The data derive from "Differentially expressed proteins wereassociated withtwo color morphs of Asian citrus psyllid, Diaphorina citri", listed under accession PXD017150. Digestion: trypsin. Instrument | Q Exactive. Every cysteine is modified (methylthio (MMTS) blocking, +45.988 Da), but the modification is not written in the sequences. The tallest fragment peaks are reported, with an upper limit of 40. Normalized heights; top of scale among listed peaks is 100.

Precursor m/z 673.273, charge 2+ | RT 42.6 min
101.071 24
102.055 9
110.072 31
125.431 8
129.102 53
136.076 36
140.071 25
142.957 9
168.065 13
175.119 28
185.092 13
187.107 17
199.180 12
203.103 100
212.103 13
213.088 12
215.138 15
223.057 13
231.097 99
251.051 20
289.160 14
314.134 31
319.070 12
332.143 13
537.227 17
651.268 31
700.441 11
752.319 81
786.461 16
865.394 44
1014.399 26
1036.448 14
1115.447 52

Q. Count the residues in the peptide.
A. 11 residues long.

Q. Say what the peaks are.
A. 175.119 = y1, 289.160 = y2, 537.227 = y4, 651.268 = y5, 752.319 = y6, 865.394 = y7, 1014.399 = y8, 1115.447 = y9, 231.097 = b2, 332.143 = b3, 213.088 = b2-H2O, 314.134 = b3-H2O, 203.103 = a2, 215.138 = LT internal, 223.057 = TC-CO internal, 251.051 = TC internal, 102.055 = imm. E

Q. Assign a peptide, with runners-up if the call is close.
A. TETCLTNCVNR (secure)

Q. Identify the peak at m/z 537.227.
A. At m/z 537.227 the ion is y4, which denotes the last 4 residues (CVNR), charge 1+.

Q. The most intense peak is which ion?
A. The signal at m/z 203.103 is annotated a2: the first 2 residues (TE), charge 1+, minus CO.